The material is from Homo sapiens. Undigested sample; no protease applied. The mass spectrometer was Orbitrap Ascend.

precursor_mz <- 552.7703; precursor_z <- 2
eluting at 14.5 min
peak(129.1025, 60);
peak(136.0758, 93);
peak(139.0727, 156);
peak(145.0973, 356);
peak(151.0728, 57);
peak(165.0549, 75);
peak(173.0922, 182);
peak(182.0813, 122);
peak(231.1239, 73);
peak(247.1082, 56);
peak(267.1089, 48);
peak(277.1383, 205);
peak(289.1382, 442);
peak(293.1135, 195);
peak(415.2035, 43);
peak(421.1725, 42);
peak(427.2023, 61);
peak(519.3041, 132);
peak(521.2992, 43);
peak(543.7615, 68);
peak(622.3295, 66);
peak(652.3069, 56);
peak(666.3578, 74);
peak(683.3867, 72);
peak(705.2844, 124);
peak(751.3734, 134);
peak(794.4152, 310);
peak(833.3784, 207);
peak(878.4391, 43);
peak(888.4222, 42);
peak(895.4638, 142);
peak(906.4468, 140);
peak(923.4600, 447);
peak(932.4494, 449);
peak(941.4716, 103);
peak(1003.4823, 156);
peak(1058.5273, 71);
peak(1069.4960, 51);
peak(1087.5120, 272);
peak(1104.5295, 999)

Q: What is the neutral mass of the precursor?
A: With 1.00728 as the proton mass, (m/z − 1.00728) × 2 = 1103.526 Da.

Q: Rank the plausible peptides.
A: TAVKHEQEY, probability 99%

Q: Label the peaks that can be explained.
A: {"y(1)": 182.0813, "y(5)": 705.2844, "y(6)": 833.3784, "y(7)": 932.4494, "y(8)": 1003.4823, "b(2)": 173.0922, "b(6)": 666.3578, "b(7)": 794.4152, "b(8)": 923.4600, "y(2)-H2O": 293.1135, "y(3)-H2O": 421.1725, "b(5)-H2O": 519.3041, "a(2)": 145.0973, "a(8)": 895.4638, "precursor-H2O++": 543.7615, "precursor": 1104.5295, "internal HE": 267.1089, "immonium Y": 136.0758}

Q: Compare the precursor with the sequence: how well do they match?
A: Computed m/z 552.7696, giving +1.2 ppm error.